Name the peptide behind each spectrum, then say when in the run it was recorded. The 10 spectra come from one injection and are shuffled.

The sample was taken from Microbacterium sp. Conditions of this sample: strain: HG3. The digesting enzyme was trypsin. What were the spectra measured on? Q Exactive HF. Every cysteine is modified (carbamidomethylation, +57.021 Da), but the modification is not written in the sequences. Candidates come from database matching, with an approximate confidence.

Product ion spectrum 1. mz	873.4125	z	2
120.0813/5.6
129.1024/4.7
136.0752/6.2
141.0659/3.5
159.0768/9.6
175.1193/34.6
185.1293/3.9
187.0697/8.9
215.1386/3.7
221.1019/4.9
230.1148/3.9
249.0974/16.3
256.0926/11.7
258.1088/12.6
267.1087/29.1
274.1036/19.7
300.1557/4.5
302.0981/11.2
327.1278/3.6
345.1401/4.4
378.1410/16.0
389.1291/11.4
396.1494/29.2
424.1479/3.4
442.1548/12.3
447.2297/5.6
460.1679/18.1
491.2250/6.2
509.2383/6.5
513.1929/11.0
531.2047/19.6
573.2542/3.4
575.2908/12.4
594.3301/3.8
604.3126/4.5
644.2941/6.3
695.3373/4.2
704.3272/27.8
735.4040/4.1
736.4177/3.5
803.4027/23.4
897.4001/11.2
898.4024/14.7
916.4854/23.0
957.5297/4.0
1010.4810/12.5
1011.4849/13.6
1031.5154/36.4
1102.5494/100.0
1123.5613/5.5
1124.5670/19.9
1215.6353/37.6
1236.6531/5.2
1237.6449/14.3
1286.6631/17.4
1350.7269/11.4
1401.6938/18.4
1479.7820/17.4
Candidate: ASDADAIADLVEQSGQR, probability 90%
Labelled peaks:
b2-H2O	141.07
b2	159.08
y1	175.12
int AI	185.13
int DA	187.07
int EQ-CO	230.11
b3-H2O	256.09
int EQ	258.11
b3	274.10
int DAI	300.16
int DAD	302.10
b4-H2O	327.13
b4	345.14
int SDAD	389.13
b5-H2O	442.15
y4	447.23
b5	460.17
b6-H2O	513.19
b6	531.20
y5	575.29
b7	644.29
y6	704.33
y7	803.40
y8	916.49
y9	1031.52
y10	1102.55
y11	1215.64
y12	1286.66
y13	1401.69
tR = 77.4 min

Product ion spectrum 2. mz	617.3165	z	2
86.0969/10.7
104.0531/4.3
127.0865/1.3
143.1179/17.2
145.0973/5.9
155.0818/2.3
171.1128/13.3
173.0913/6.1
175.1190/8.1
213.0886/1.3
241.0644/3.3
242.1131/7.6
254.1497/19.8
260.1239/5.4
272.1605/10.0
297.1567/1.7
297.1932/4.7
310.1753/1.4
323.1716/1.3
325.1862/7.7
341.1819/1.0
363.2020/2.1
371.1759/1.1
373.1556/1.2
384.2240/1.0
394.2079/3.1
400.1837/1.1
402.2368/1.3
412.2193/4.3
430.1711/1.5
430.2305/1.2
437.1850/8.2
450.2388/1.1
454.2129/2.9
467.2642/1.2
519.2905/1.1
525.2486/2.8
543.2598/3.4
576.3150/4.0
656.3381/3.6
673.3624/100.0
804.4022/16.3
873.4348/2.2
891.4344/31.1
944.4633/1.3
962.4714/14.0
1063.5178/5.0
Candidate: GLTASMPGSSAVR, probability 99%
Labelled peaks:
immonium L/I	86.10
immonium M	104.05
int PG-CO	127.09
a2	143.12
int TA-CO	145.10
int PG	155.08
b2	171.11
int TA	173.09
y1	175.12
int PGS	242.11
b3-H2O	254.15
int TAS	260.12
b3	272.16
b4-H2O	325.19
int SMPG	373.16
int PGSSA	400.18
a5	402.24
b5-H2O	412.22
b5	430.23
y5	519.29
b6-H2O	543.26
y6	576.32
y7-NH3	656.34
y7	673.36
y8	804.40
y9	891.43
y10-H2O	944.46
y10	962.47
y11	1063.52
tR = 34.2 min

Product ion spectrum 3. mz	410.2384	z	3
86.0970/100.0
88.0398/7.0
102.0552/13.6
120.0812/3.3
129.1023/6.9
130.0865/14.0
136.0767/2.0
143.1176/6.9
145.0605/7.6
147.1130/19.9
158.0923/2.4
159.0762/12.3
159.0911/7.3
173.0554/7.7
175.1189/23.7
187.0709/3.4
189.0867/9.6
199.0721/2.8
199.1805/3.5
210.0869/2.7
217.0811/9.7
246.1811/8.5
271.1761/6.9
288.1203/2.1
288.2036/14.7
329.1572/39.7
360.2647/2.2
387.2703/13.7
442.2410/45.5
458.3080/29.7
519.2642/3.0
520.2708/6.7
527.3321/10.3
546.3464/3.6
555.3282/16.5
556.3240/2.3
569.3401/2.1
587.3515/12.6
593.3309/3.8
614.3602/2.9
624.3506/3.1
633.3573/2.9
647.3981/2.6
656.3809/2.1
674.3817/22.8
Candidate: RGDLLSEAVLR, probability 99%
Labelled peaks:
immonium L/I	86.10
immonium D	88.04
immonium E	102.06
int GD-CO	145.06
y1-NH3	158.09
int GD	173.06
y1	175.12
int SE-CO	189.09
int SE-H2O	199.07
int SE	217.08
y2-NH3	271.18
int SEA	288.12
y2	288.20
b3	329.16
y3	387.27
b4	442.24
y4	458.31
a5	527.33
b5	555.33
y5-H2O	569.34
y5	587.35
b6-H2O	624.35
y6	674.38
tR = 49.5 min

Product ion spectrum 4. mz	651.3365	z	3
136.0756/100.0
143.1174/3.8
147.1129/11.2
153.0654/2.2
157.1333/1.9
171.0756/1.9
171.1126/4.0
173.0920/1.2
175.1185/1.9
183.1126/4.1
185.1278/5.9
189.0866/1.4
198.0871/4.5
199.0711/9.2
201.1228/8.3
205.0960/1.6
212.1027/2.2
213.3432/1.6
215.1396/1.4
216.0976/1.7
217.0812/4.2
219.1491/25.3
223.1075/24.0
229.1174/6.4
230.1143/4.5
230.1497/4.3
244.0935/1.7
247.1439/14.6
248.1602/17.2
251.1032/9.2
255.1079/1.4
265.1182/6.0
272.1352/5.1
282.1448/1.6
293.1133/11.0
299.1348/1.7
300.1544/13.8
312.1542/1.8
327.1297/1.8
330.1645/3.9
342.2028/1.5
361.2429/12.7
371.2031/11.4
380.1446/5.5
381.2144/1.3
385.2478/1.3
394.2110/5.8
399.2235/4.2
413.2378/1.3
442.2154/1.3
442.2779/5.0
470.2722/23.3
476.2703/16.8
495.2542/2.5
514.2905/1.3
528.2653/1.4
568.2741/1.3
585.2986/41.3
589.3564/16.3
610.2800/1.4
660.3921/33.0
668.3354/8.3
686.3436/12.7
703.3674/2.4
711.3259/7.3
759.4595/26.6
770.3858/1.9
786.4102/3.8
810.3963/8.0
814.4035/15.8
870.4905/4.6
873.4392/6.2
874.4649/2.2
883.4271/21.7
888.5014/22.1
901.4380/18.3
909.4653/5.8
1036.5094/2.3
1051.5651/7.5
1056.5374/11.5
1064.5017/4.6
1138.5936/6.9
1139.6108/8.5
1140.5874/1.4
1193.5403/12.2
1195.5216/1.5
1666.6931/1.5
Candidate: RDVVDTQSYEVALDLTK, probability 99%
Labelled peaks:
immonium Y	136.08
int VA-CO	143.12
y1	147.11
int AL-CO	157.13
int VA	171.11
int AL	185.13
int DT-CO	189.09
int QS-H2O	198.09
int DT-H2O	199.07
int EV-CO	201.12
int TQ-H2O	212.10
int LT	215.14
int QS	216.10
int DT	217.08
int SY-CO	223.11
int EV	229.12
int TQ	230.11
y2-H2O	230.15
y2	248.16
int SY	251.10
b2-NH3	255.11
int YE-CO	265.12
b2	272.14
int EVA-H2O	282.14
int YE	293.11
int EVA	300.15
int DLT-H2O	312.15
int DLT	330.16
int LDL	342.20
y3	361.24
b3	371.20
int SYE	380.14
int VALD	399.22
int EVAL	413.24
b8-H2O 2+	442.22
a4	442.28
b4	470.27
y4	476.27
b5-NH3	568.27
b5	585.30
y5	589.36
y6	660.39
b6-H2O	668.34
b6	686.34
y7	759.46
a7	786.41
b7	814.40
y8-H2O	870.49
a8	873.44
b8-H2O	883.43
y8	888.50
b8	901.44
a9	1036.51
y9	1051.57
b9	1064.50
y10	1138.59
b10	1193.54
Looks chimeric with: FVFVVTDGGYAK (2+, m/z 651.84): b2 247.14, y3 381.21, b3 394.21, y5 495.25, y6 610.28, y7 711.33, y8 810.40, y9 909.47, y10 1056.54
tR = 68.4 min

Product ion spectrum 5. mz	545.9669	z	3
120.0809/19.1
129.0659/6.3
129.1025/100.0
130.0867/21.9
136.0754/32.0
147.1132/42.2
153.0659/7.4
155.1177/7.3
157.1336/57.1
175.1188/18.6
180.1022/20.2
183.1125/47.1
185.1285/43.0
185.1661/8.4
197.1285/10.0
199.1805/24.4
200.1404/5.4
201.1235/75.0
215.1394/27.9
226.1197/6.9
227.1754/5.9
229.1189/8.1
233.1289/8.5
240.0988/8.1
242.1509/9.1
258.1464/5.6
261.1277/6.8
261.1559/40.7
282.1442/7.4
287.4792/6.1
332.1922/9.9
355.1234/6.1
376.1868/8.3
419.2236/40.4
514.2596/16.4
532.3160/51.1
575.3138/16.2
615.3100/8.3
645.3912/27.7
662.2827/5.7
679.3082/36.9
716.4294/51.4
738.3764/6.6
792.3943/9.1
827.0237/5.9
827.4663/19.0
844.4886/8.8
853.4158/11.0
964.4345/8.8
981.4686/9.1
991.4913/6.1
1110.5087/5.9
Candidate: KTTNSM(ox)IQAILSGQK, probability 90%
Labelled peaks:
y1-H2O	129.10
y1-NH3	130.09
y1	147.11
y2-NH3	258.15
y3	332.19
y4	419.22
b5-H2O	514.26
y5	532.32
b6-CH4SO	615.31
y6	645.39
b6-NH3	662.28
b6	679.31
y7	716.43
b7	792.39
y8-NH3	827.47
y8	844.49
b9	991.49
tR = 38.5 min

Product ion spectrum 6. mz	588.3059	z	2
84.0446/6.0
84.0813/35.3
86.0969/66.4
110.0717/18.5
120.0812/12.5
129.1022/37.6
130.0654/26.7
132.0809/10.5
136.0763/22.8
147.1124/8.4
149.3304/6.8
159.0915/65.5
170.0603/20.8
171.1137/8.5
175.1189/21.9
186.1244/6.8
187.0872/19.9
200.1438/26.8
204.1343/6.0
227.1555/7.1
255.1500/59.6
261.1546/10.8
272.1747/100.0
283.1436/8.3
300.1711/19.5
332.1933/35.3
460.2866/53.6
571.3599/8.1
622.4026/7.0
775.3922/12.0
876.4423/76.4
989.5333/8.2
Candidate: WLTGTDAVAGGK, probability 99%
Labelled peaks:
immonium K-NH3	84.08
immonium L/I	86.10
y1-H2O	129.10
y1	147.11
immonium W	159.09
int AV	171.11
y2-H2O	186.12
y2	204.13
y3	261.15
a2	272.17
b2	300.17
y4	332.19
y9	775.39
y10	876.44
y11	989.53
tR = 41.9 min

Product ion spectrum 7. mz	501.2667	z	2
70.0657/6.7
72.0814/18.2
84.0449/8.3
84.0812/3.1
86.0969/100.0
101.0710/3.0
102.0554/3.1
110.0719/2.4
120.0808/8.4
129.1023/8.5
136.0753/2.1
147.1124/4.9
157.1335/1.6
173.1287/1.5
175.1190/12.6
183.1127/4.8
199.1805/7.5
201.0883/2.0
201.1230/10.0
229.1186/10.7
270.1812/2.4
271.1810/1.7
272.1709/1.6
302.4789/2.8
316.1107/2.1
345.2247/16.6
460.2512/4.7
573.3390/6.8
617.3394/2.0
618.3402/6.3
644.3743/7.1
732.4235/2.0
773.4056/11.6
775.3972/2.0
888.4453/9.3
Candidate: IDEALDGLR, probability 99%
Labelled peaks:
immonium E-H2O	84.04
immonium L/I	86.10
immonium E	102.06
y1	175.12
int EA	201.09
a2	201.12
b2	229.12
y3	345.22
y4	460.25
y5	573.34
y6	644.37
y8	888.45
tR = 43.7 min

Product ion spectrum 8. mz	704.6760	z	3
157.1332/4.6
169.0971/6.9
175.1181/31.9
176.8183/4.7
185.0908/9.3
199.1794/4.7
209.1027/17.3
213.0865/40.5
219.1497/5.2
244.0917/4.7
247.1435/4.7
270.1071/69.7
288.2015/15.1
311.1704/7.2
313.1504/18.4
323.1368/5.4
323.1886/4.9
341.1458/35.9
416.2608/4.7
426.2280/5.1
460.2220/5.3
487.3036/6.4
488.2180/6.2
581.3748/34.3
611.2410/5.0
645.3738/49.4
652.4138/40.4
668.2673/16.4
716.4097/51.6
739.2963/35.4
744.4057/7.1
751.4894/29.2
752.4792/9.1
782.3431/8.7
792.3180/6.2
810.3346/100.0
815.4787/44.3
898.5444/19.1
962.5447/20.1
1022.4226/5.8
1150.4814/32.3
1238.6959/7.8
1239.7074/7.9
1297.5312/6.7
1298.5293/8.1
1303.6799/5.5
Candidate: HADGTEGAAPDGAFVAPM(ox)LLR, probability 99%
Labelled peaks:
int AP	169.10
y1	175.12
int PD-CO	185.09
b2	209.10
int PD	213.09
int FV-CO	219.15
int ADG	244.09
int FV	247.14
int PDG	270.11
y2	288.20
y5 2+	323.19
int APDG	341.15
y5-CH4SO	581.37
b6	611.24
y5	645.37
y6-CH4SO	652.41
b7	668.27
y6	716.41
b8	739.30
a9	782.34
b9-H2O	792.32
b9	810.33
y7	815.48
y8-CH4SO	898.54
y8	962.54
b11	1022.42
b13	1150.48
b14	1297.53
b14 13C	1298.53
tR = 64.0 min

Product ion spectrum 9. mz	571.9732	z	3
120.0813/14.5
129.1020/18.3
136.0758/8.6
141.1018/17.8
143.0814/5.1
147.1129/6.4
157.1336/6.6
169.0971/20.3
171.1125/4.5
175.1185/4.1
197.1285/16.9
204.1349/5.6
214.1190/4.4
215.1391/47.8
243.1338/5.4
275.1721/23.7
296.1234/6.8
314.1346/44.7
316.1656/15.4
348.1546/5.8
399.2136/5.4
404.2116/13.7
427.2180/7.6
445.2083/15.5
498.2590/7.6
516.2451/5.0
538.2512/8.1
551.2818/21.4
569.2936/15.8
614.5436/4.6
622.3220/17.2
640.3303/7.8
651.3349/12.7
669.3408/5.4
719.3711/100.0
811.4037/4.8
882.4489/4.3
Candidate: ELPTDIAAALPAFEAGK, probability 99%
Labelled peaks:
immonium F	120.08
y1-H2O	129.10
int PA-CO	141.10
int AA	143.08
y1	147.11
int PA	169.10
y2	204.13
int AAA	214.12
a2	215.14
b2	243.13
y3	275.17
int PTD-H2O	296.12
int PTD	314.13
int PAF	316.17
int AFE	348.15
y4	404.21
int LPTD	427.22
int PAFE	445.21
int PTDIA	498.26
int PAFEA	516.25
b5-H2O	538.25
y5	551.28
int PTDIAA	569.29
y6	622.32
b6-H2O	651.33
b6	669.34
y7	719.37
b8	811.40
b9	882.45
tR = 98.9 min

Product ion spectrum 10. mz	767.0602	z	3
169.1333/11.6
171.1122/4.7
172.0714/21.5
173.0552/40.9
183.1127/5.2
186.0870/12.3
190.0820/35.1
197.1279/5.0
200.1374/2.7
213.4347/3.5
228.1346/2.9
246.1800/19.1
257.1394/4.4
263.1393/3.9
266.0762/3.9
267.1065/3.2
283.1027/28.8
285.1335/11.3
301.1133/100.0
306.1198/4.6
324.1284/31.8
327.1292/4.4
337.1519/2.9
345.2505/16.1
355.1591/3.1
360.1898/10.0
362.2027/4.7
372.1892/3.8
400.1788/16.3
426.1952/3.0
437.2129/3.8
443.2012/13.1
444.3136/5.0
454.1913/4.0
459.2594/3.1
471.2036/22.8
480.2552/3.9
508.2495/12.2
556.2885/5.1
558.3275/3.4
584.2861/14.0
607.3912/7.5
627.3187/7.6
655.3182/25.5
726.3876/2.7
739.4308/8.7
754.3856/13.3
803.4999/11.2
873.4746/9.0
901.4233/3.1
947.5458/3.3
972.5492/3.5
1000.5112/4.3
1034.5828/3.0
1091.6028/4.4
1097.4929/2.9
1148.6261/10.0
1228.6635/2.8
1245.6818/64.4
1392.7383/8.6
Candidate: DGQVALGEHFPGGSGSPVYVVVK, probability 99%
Labelled peaks:
int PV-CO	169.13
int VA	171.11
b2	173.06
int GQ	186.09
int PV	197.13
int QV-CO	200.14
int QV	228.13
y2	246.18
int HF-CO	257.14
int VY	263.14
int EH	267.11
b3-H2O	283.10
int HF	285.13
b3	301.11
int GEH-H2O	306.12
int GEH	324.13
y3	345.25
int PVY	360.19
int VYV	362.20
a4	372.19
b4	400.18
int LGEH	437.21
y4	444.31
b5-NH3	454.19
int PVYV	459.26
int PVYVV	558.33
y7	803.50
y9	947.55
y10	1034.58
y11	1091.60
y12	1148.63
y13-NH3	1228.66
y13	1245.68
y14	1392.74
tR = 71.0 min